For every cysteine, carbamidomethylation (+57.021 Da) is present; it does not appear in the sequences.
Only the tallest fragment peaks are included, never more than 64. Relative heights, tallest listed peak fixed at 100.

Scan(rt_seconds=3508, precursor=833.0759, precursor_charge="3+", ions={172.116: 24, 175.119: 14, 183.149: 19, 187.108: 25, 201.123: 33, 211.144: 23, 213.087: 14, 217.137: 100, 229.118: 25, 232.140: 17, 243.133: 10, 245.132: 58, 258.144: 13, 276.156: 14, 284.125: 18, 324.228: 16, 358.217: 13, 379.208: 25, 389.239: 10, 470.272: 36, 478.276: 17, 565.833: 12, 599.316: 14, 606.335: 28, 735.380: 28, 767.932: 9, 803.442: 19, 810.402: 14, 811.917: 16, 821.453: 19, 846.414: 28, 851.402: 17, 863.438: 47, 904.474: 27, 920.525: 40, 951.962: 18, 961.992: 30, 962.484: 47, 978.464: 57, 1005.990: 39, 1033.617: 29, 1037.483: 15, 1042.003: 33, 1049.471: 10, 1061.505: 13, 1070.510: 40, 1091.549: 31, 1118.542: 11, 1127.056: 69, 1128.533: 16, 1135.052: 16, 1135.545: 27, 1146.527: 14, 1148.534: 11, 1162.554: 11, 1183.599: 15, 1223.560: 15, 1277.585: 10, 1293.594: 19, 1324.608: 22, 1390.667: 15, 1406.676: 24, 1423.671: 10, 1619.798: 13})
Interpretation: MLLESWDRDFLLDQEQVFGR
Reliability: 99%
Not ruled out: none found
Molecular formula: C112H169N29O34S
Intensity explained: 52%
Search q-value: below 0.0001
Organism: Frankia alni
Annotated peaks: y1 (175.119), internal LD-CO (201.123), a2 (217.137), internal LD (229.118), y2 (232.140), internal LE (243.133), b2 (245.132), b3 (358.217), y3 (379.208), y4 (478.276), y5 (606.335), y6 (735.380), y13²⁺ (811.917), y7-NH3 (846.414), y7 (863.438), y8 (978.464), y16²⁺ (1005.990), y17-H2O²⁺ (1061.505), y17²⁺ (1070.510), y9 (1091.549), y18-NH3²⁺ (1118.542), y18²⁺ (1127.056), b9 (1146.527), y19²⁺ (1183.599), b10 (1293.594), b11 (1406.676)

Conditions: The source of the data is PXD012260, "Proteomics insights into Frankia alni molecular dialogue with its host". Origin (species): Frankia alni ACN14a. Conditions of this sample: strain: ACN14a. The peptides come from proteins digested with trypsin. The mass spectrometer used for acquisition was Q Exactive.